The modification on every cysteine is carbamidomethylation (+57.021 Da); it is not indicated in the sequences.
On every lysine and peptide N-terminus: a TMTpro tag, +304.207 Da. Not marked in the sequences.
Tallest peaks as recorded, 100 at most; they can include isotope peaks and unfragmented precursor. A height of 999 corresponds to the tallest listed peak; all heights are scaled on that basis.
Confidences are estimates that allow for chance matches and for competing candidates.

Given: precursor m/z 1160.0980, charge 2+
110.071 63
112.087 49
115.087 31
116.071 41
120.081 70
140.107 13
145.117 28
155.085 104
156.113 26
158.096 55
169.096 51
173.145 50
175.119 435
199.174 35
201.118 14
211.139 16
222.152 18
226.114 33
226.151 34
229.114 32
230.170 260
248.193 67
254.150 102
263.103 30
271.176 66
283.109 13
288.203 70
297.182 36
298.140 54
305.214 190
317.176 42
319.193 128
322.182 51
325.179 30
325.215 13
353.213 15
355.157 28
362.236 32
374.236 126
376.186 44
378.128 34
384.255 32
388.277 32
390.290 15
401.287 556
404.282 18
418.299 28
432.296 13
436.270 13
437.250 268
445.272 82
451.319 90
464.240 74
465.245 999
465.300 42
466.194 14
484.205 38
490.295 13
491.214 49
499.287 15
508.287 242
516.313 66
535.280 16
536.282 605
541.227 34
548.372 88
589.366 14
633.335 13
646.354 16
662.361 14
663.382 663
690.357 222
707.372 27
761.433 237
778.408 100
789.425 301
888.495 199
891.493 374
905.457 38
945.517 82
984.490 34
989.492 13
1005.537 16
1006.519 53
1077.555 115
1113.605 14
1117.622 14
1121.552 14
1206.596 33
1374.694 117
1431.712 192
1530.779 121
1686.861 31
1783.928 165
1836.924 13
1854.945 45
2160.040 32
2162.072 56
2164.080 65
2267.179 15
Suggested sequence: CAPGVVGPAEADIDFDIIR (0.99)
Formula: C96[13C]7H164N24[15N]2O32S; Error: -3.7 ppm; Explained intensity: 75%; Bond coverage: 17 of 18; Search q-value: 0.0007; Protein match: Filamin-A (FLNA, P21333); Precursor neutral mass: 2318.181 Da
Ions assigned:
112.09 imm R-NH3
120.08 imm F
169.10 internal AP
175.12 y_1
254.15 internal PGV
263.10 internal DF
271.18 y_2-NH3
288.20 y_2
298.14 internal PAE
305.21 tag ion
376.19 internal IDF
378.13 internal DFD
401.29 y_3
437.25 a_1
465.25 b_1
484.21 internal PAEAD
491.21 internal DIDF
499.29 y_4-NH3
508.29 a_2
516.31 y_4
536.28 b_2
633.34 b_3
646.35 y_5-NH3
662.36 a_4
663.38 y_5
690.36 b_4
761.43 a_5
778.41 y_6
789.43 b_5
888.50 b_6
891.49 y_7
945.52 b_7
989.49 y_8-NH3
1006.52 y_8
1077.56 y_9
1113.61 b_9
1206.60 y_10
1374.69 y_12
1431.71 y_13
1530.78 y_14
1686.86 y_16
1783.93 y_17
1854.95 y_18

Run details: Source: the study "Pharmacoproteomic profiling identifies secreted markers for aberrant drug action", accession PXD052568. The sample comes from Homo sapiens. Secretome or cell samples prepared by SP3 with trypsin/LysC digestion, TMT or TMTpro labelling, and high-pH reversed-phase fractionation. Nano-LC C18 (50 cm) separation, data-dependent HCD on Q Exactive or Orbitrap Fusion Lumos. Conditions of this sample: strain: HepaRG. Digestion was done with trypsin.